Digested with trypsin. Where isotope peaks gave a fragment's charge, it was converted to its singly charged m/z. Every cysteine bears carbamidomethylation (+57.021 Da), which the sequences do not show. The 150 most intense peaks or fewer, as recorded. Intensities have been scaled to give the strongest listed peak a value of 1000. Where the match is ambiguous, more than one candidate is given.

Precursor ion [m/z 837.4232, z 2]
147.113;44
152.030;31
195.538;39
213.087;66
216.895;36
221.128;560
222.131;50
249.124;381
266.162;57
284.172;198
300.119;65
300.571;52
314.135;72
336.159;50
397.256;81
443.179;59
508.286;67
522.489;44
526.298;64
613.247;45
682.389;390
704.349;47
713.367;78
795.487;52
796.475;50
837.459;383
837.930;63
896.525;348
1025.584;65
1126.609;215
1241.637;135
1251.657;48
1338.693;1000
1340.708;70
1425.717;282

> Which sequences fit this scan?
#1 TFSPDTETLGVELHK (0.99)

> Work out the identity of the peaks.
y1 147.113, y2 284.172, y3 397.256, y4 526.298, y6 682.389, y8 896.525, y10 1126.609, y11 1241.637, y12 1338.693, y13 1425.717, y13++ 713.367, b2 249.124, b3 336.159, y2-H2O 266.162, y4-H2O 508.286, a2 221.128, int(PD) 213.087, int(SPD) 300.119, int(PDT) 314.135, int(PDTE) 443.179, a2 isotope 222.131

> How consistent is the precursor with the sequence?
The deviation from the calculated m/z of 837.4227 is +0.6 ppm.

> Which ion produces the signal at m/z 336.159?
m/z 336.159 = b3; the first 3 residues (TFS), charge 1+.

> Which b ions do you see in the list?
b2 and b3.